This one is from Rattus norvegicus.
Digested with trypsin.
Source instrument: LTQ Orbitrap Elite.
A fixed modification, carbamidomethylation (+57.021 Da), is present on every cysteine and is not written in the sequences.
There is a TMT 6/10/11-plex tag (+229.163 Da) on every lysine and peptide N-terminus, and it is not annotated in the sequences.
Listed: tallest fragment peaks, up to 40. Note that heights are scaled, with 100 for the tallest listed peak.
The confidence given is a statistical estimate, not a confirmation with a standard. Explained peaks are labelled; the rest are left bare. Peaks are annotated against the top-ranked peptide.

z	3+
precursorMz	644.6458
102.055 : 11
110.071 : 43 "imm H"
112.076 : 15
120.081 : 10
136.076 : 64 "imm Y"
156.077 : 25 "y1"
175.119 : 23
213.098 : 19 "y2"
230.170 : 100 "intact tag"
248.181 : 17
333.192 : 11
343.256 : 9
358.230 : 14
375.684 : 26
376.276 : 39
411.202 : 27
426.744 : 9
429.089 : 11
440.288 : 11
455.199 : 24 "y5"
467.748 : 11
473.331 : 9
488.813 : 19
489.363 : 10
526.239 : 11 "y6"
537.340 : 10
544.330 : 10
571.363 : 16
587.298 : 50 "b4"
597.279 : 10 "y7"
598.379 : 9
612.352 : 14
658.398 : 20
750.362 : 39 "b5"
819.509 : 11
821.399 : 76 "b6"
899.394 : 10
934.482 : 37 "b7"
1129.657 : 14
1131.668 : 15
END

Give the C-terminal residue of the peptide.
H = histidine.

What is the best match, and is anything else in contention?
* DGGQYALVAACAAGGQGH | 99%

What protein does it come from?
Trifunctional enzyme subunit beta, mitochondrial (Hadhb, Q60587), residues 449 to 466.

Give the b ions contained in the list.
b4, b5, b6 and b7.

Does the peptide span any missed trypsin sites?
No missed sites.

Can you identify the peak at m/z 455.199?
At m/z 455.199 the ion is y5, which denotes the last 5 residues (GGQGH), charge 1+.